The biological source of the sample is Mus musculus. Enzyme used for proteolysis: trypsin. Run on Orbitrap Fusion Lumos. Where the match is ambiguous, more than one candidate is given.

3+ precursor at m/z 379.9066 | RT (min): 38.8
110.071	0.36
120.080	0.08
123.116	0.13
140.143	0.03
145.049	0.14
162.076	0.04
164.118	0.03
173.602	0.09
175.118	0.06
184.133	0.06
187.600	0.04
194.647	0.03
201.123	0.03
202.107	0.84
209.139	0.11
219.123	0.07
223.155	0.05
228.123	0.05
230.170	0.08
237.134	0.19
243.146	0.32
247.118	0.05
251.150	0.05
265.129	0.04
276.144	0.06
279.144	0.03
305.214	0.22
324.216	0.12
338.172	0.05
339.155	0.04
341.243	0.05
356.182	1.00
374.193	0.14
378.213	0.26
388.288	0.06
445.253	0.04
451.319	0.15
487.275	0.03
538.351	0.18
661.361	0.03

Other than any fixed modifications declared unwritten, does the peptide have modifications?
Yes. Reportable: a TMTpro tag on K7.

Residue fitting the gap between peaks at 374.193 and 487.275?
The observed gap, 113.082, agrees with the residue mass of leucine or isoleucine (L/I), 113.084.

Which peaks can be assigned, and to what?
451.319  y1+ +K(tmtpro)
538.351  y2+ +S
237.134  b2+ +HV
374.193  b3+ +H
187.600  b3++
487.275  b4+ +L
219.123  b2-H2O+
356.182  b3-H2O+
209.139  a2+
201.123  int. LS
223.155  int. HL-CO
251.150  int. HL
110.071  H immonium
305.214  tag ion

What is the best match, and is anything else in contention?
HVHLLSK(tmtpro) (confidence 0.98)

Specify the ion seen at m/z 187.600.
Peak at m/z 187.600, assigned b3++: the first 3 residues (HVH), charge 2+.

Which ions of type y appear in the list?
y1 and y2.

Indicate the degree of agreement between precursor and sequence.
Compared with the calculated m/z (379.9070), the error amounts to -1.0 ppm.

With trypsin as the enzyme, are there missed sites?
It has none.